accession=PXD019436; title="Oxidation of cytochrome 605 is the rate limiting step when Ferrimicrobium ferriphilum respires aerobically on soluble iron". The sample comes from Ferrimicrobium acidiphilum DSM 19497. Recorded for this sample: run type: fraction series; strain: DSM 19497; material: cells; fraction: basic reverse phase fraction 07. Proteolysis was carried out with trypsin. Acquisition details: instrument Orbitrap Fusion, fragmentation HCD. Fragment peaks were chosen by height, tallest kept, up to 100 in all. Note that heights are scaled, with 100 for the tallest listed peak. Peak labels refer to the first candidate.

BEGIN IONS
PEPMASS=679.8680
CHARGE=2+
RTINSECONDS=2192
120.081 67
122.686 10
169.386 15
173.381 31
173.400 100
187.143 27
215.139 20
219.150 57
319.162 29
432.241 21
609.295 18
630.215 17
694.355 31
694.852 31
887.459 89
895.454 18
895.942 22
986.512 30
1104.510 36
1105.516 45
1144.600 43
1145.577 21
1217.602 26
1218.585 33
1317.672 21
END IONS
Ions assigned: none made
First choice: none found
Measured neutral mass: 1357.721 Da